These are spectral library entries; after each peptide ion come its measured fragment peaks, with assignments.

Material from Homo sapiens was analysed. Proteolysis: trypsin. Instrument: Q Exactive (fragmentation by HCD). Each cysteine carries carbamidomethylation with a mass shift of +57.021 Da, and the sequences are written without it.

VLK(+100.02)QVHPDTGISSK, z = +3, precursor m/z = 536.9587
183.114	6	?
184.097	38	?
185.166	48	a2
200.140	5	?
201.123	7	?
209.139	4	?
213.087	6	?
213.160	10	b2
216.134	5	y2-H2O
220.108	4	?
223.065	5	?
234.146	24	y2
235.119	4	?
237.135	9	?
239.095	12	?
240.095	3	?
240.135	6	int. GIS-H2O
246.144	16	y5(2+)
258.145	5	int. GIS
265.129	4	?
281.052	6	?
288.204	7	?
299.062	100	?
301.062	3	?
303.166	4	y3-H2O
314.136	4	int. PDT
321.178	34	y3
324.193	4	?
339.168	3	?
340.152	3	?
342.204	15	?
344.977	17	?
347.184	4	?
348.167	5	?
353.147	3	?
357.178	28	?
359.029	15	?
365.194	6	int. QVH
371.156	7	int. PDTG
393.190	6	?
402.710	10	y8(2+)
415.038	25	?
434.259	3	y4
438.232	5	?
441.276	6	b3
449.217	3	int. VHPD
456.248	29	int. K(+100.02)QV
466.232	4	?
470.263	12	int. LK(+100.02)Q
471.240	9	y9(2+)
476.770	4	?
477.778	40	?
484.243	7	int. PDTGI
491.285	7	y5
494.782	15	?
503.941	3	?
518.785	4	?
520.768	4	y10(2+)
531.289	5	p-NH3(3+)
560.279	5	?
565.311	7	?
569.333	7	b4
571.270	4	int. PDTGIS
574.323	5	y6-H2O
575.802	9	y11-H2O(2+)
576.290	11	y11-NH3(2+)
592.331	25	y6
593.310	21	int. K(+100.02)QVH
602.323	5	?
612.312	4	?
621.300	4	?
648.851	6	?
649.350	8	?
672.338	4	?
678.398	5	?
681.344	5	?
690.349	7	y12-NH3(2+)
698.859	18	y12(2+)
705.380	4	?
706.390	8	?
707.360	16	y7
716.369	23	?
755.405	7	y13(2+)
786.399	11	y8-H2O
803.397	4	?
804.413	84	y8
804.564	4	?
815.439	8	?
902.469	11	?
923.451	11	y9-H2O
924.470	5	?
941.469	24	y9
945.443	3	?
963.463	8	?
1040.535	9	y10
1048.537	4	?
1076.534	11	?
1145.563	7	?
1162.638	4	?
1168.599	7	y11
How sure: good, 90%